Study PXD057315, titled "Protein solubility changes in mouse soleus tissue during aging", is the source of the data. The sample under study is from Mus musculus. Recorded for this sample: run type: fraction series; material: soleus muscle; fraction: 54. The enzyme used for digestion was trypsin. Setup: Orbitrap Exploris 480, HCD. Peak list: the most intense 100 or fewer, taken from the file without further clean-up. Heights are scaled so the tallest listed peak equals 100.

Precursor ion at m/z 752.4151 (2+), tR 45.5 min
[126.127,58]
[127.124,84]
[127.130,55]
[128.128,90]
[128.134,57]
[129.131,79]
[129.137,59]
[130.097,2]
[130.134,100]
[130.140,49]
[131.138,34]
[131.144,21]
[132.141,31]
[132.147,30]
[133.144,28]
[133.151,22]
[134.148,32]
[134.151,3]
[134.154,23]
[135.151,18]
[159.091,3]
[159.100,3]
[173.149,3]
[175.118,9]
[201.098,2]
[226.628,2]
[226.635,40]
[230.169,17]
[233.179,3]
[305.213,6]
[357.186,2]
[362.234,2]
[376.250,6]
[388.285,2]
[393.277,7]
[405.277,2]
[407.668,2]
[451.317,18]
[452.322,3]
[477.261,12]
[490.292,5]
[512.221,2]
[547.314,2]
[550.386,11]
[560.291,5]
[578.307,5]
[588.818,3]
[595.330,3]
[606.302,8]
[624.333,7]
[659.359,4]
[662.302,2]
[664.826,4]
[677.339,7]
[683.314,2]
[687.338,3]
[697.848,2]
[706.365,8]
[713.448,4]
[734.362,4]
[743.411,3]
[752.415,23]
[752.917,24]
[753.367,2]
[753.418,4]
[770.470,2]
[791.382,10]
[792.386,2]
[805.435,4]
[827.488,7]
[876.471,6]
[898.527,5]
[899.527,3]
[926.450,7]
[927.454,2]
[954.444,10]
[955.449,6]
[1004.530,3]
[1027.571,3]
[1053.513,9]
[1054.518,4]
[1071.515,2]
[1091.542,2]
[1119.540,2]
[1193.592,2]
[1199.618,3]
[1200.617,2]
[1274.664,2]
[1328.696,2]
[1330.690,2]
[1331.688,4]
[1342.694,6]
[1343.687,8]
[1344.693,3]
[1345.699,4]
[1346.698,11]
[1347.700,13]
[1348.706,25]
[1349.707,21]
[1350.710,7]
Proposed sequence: (+304.21)-GDEAGGYVK(+304.21) (confident, 99%)
Mods: a TMTpro tag on the N-terminus and a TMTpro tag on K9 | Mass error: -4.6 ppm | Share of listed intensity explained: 79% | Bond coverage: 8 of 8 | Source protein: SH3 and cysteine-rich domain-containing protein 3 (Stac3, Q8BZ71) | Location: 334-342 | Organism: Mus musculus | Precursor neutral mass: 1502.816 Da | Stretches of unproven order: none
Fragment assignments:
m/z 126.127: reporter ion
m/z 127.124: reporter ion
m/z 127.130: reporter ion
m/z 128.128: reporter ion
m/z 128.134: reporter ion
m/z 129.131: reporter ion
m/z 129.137: reporter ion
m/z 130.134: reporter ion
m/z 130.140: reporter ion
m/z 131.138: reporter ion
m/z 131.144: reporter ion
m/z 132.141: reporter ion
m/z 132.147: reporter ion
m/z 133.144: reporter ion
m/z 133.151: reporter ion
m/z 134.148: reporter ion
m/z 134.151: reporter ion
m/z 134.154: reporter ion
m/z 135.151: reporter ion
m/z 305.213: tag ion
m/z 362.234: b1
m/z 451.317: y1
m/z 452.322: y1 M+1
m/z 477.261: b2
m/z 550.386: y2
m/z 578.307: a3
m/z 606.302: b3
m/z 677.339: b4
m/z 706.365: a5
m/z 713.448: y3
m/z 734.362: b5
m/z 743.411: precursor-18^2+
m/z 752.415: precursor^2+
m/z 752.917: precursor^2+ M+1
m/z 753.418: precursor^2+ M+2
m/z 770.470: y4
m/z 791.382: b6
m/z 792.386: b6 M+1
m/z 827.488: y5
m/z 898.527: y6
m/z 899.527: y6 M+1
m/z 926.450: a7
m/z 927.454: a7 M+1
m/z 954.444: b7
m/z 955.449: b7 M+1
m/z 1027.571: y7
m/z 1053.513: b8
m/z 1054.518: b8 M+1